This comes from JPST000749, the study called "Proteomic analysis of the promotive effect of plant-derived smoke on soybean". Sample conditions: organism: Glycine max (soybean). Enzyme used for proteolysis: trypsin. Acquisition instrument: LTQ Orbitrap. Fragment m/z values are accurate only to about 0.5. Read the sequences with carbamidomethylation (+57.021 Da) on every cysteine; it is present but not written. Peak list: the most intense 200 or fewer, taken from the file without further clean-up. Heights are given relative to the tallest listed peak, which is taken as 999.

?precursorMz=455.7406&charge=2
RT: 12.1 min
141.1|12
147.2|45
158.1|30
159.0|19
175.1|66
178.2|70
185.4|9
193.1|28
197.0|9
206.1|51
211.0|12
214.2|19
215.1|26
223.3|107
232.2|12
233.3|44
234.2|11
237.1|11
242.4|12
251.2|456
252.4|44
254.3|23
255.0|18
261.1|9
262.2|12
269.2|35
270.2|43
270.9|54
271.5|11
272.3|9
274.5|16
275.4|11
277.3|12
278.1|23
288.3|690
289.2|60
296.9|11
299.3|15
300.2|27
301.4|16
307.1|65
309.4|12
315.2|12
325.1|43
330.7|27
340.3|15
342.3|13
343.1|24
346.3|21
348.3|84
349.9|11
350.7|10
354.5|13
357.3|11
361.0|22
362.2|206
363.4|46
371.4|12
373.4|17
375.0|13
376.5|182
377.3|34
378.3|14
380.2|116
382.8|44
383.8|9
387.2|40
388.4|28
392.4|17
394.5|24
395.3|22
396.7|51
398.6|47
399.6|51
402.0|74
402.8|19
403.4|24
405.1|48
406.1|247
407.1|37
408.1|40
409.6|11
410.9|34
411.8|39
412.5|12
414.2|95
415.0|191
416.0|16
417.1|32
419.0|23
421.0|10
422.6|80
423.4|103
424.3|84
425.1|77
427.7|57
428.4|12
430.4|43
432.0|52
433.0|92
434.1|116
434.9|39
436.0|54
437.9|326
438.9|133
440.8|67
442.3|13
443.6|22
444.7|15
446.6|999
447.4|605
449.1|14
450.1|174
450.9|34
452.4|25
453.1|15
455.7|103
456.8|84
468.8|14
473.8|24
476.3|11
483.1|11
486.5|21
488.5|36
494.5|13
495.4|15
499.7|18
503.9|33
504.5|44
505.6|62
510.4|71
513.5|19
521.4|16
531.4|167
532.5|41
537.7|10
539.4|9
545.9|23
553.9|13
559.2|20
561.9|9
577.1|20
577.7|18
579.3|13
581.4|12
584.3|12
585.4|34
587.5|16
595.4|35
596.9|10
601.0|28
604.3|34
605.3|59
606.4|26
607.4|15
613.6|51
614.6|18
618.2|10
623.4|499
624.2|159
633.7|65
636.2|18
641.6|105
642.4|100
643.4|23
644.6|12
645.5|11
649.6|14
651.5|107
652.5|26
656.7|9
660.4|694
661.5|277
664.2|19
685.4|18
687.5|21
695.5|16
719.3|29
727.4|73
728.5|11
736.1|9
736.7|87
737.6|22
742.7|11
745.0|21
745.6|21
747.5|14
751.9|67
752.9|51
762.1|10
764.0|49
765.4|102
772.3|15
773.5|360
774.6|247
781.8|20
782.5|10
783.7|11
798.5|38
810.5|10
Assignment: HLEENLR (0.70) / HLENELR (0.15)
The fragments do not clearly separate these candidates.
Precursor neutral mass: 909.467 Da
Marked peaks under the best match: 288.3 [y2]; 531.4 [y4]; 660.4 [y5]; 773.5 [y6]; 251.2 [b2]; 380.2 [b3]; 623.4 [b5]; 158.1 [y1-NH3]; 270.2 [y2-H2O]; 233.3 [b2-H2O]; 362.2 [b3-H2O]; 605.3 [b5-H2O]; 223.3 [a2]; 446.6 [precursor-H2O(2+)]; 532.5 [y4 isotope]; 624.2 [b5 isotope]; 661.5 [y5 isotope]